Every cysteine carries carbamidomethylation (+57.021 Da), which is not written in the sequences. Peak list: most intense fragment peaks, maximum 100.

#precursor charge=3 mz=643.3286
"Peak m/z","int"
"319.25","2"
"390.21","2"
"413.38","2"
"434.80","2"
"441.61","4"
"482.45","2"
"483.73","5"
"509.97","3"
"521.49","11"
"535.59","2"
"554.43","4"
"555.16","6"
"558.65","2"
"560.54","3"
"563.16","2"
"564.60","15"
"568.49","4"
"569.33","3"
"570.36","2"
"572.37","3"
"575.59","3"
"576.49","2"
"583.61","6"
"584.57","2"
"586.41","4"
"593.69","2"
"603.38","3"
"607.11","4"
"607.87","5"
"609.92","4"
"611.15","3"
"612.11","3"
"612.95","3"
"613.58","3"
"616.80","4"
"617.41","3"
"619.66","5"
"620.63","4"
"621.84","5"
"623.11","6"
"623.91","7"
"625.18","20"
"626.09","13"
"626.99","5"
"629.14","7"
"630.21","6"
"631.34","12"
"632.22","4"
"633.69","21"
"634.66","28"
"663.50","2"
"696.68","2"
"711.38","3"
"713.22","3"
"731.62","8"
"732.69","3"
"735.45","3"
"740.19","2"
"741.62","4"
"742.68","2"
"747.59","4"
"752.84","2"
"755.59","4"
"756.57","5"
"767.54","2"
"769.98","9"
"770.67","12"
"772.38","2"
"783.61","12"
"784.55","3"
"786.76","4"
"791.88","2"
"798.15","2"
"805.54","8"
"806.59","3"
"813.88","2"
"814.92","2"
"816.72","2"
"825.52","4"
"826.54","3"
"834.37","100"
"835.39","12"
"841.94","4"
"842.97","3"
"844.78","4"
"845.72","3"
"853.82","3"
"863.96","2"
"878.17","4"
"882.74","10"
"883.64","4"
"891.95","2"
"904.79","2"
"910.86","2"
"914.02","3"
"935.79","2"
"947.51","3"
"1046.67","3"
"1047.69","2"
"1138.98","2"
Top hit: TCGAGWAGEGVVSLTVHVK [0.99]
Modified residues: only the fixed ones
Mass error: +0.9 ppm
Matched intensity: 30%
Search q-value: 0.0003
Protein: Jacalin-type lectin domain-containing protein (SELMODRAFT_411518, D8RI71)
Residues: 159-177
Neutral mass: 1926.964 Da
Order not fixed by the main ion series: T1-C2, G5-G10, V16-K19
Marked peaks: 482.45 = y4, 583.61 = y5, 696.68 = y6, 783.61 = y7, 882.74 = y8, 769.98 = y15^2, 834.37 = y17^2, 319.25 = b3, 947.51 = b10, 1046.67 = b11, 564.60 = b12-18^2, 784.55 = y7+i, 883.64 = y8+i, 1047.69 = b11+i

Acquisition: Sample from Selaginella moellendorffii. Experimental condition: run type: fraction series; material: green tissue; extract: native protein extract, size exclusion chromatography; fraction: SEC fraction 30. The enzyme used for digestion was trypsin. Which instrument? Orbitrap Fusion Lumos. MS2 resolution: low (0.5 m/z tolerance).